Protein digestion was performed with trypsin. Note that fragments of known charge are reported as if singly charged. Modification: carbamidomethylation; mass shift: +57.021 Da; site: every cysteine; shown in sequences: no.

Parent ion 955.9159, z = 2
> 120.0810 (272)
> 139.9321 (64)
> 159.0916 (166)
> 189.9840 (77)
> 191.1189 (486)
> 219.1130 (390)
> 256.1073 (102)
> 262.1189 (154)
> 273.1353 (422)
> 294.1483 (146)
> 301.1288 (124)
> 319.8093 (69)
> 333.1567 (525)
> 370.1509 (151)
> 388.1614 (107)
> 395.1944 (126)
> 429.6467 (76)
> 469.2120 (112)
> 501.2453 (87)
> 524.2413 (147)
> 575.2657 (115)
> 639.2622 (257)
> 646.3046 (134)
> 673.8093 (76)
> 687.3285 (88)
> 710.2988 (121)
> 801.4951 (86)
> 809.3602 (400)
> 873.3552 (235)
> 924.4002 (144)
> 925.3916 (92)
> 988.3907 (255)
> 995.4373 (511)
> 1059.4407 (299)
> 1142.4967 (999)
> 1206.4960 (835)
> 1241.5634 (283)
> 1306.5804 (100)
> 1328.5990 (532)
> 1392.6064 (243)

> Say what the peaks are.
294.15 [y2 +M[+15.9949]K]; 395.19 [y3 +T]; 524.24 [y4 +E]; 639.26 [y5 +D]; 710.30 [y6 +A]; 873.36 [y7 +Y]; 988.39 [y8 +D]; 1059.44 [y9 +A]; 1206.50 [y10 +F]; 1392.61 [y12 +SV]; 219.11 [b2 +AF]; 333.16 [b3 +N]; 575.27 [y5-CH4SO]; 646.30 [y6-CH4SO]; 924.40 [y8-CH4SO]; 995.44 [y9-CH4SO]; 1142.50 [y10-CH4SO]; 1241.56 [y11-CH4SO]; 1328.60 [y12-CH4SO]; 687.33 [b6-H2O]; 191.12 [a2]; 262.12 [FN internal]; 273.14 [NW-CO internal]; 301.13 [NW internal]; 370.15 [NWS-H2O internal]; 388.16 [NWS internal]; 120.08 [Imm-F]; 159.09 [Imm-W]

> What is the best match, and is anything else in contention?
AFNWSVFADYADETM[+15.9949]K - confident

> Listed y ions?
y2, y3, y4, y5, y6, y7, y8, y9, y10 and y12.

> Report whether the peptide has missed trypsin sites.
Count: 0.

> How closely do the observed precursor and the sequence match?
-1.1 ppm, based on a calculated m/z of 955.9169.